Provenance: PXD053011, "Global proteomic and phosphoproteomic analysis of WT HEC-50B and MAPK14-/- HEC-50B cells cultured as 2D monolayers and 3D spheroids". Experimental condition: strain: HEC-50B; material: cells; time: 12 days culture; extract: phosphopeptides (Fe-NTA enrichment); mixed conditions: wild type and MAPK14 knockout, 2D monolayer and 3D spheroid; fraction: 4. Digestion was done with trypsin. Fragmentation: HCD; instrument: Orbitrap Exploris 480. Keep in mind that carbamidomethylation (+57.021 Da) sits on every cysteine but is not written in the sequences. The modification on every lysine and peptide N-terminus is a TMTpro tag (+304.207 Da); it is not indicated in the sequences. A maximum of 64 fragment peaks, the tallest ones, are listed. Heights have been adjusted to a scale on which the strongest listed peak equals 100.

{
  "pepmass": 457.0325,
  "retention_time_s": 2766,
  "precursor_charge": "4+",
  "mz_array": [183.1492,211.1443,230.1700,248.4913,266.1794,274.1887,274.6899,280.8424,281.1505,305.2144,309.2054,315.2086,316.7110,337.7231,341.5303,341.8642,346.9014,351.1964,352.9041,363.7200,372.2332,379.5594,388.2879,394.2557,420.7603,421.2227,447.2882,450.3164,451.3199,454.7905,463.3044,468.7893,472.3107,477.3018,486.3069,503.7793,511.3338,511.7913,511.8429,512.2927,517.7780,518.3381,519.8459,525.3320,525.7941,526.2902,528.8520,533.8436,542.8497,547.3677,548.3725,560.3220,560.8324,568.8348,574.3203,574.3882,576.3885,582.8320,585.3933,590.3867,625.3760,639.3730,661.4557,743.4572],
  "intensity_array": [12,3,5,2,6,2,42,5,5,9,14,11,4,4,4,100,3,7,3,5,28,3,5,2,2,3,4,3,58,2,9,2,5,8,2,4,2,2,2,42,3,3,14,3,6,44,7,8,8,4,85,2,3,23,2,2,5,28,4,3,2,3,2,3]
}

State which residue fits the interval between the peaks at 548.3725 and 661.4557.
The peaks are 113.0832 apart, matching leucine or isoleucine (L/I) with residue mass 113.0841.

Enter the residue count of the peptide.
10 amino acid residues.

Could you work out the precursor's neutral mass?
A neutral mass of 1824.101 Da follows from (m/z − 1.00728) × 4.

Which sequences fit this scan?
GRRS[Phospho]PILLPK
Conf.: 99%

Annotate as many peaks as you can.
451.3199 = y1, 548.3725 = y2, 274.6899 = y2++, 661.4557 = y3, 518.3381 = b2, 337.7231 = b3++, 421.2227 = b4++, 281.1505 = b4+++, 526.2902 = b6++, 351.1964 = b6+++, 582.8320 = b7++, 639.3730 = b8++, 266.1794 = y2-NH3++, 743.4572 = b4-H3PO4, 372.2332 = b4-H3PO4++, 420.7603 = b5-H3PO4++, 477.3018 = b6-H3PO4++, 517.7780 = b6-NH3++, 533.8436 = b7-H3PO4++, 574.3203 = b7-NH3++, 590.3867 = b8-H3PO4++, 183.1492 = int. PI-CO, 211.1443 = int. PI, 305.2144 = intact tag

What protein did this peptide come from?
Protein bicaudal D homolog 2 (BICD2, Q8TD16), residues 579 to 588.

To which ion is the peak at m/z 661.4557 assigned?
At m/z 661.4557: y3, corresponding to the last 3 residues (LPK), charge 1+.

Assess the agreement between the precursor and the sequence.
A theoretical m/z of 457.0322 puts the error at +0.7 ppm.